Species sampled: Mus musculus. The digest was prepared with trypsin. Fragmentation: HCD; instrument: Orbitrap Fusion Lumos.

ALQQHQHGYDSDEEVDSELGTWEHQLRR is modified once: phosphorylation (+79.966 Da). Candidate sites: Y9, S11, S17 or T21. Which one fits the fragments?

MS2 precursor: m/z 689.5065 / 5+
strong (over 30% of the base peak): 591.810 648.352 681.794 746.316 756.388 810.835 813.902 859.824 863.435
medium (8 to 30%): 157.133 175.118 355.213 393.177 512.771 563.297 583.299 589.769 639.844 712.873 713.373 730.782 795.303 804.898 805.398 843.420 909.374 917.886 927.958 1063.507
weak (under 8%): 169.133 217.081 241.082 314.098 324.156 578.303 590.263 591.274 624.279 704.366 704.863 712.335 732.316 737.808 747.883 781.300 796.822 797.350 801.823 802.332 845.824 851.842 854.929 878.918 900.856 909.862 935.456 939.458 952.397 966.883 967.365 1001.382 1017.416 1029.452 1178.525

Localization to S11 is in line with b10^2 at 589.769, b9 at 1063.507 and b10 at 1178.525; localization to Y9 is not. The site that agrees with y12^2 at 756.388, y13^2 at 813.902 and b14^2 at 859.824 is S11 and not S17. Judged by y9^2 at 591.810, y12^2 at 756.388 and y13^2 at 813.902, the fit is to S11 and not to T21. Site assignment: S11 (ALQQHQHGYDS(ph)DEEVDSELGTWEHQLRR).

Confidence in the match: firm
Assigned peaks: 157.13 = a2, 175.12 = y1, 217.08 = int(SE), 355.21 = y5^2, 512.77 = y7^2, 563.30 = y8^2, 578.30 = b5, 583.30 = y9-NH3^2, 589.77 = b10^2, 591.81 = y9^2, 624.28 = b11-H3PO4^2, 639.84 = y10-NH3^2, 648.35 = y10^2, 681.79 = b12-H3PO4^2, 704.37 = y11-NH3^2, 704.86 = y11-NH3^2 13C, 712.87 = y11^2, 713.37 = y11^2 13C, 730.78 = b12^2, 746.32 = b13-H3PO4^2, 756.39 = y12^2, 795.30 = b13^2, 804.90 = y13-H2O^2, 805.40 = y13-H2O^2 13C, 810.84 = b14-H3PO4^2, 813.90 = y13^2, 843.42 = b7, 854.93 = y14-NH3^2, 859.82 = b14^2, 863.44 = y14^2, 917.89 = b16-H3PO4^2, 927.96 = y15^2, 1001.38 = b17-H2O^2, 1063.51 = b9, 1178.53 = b10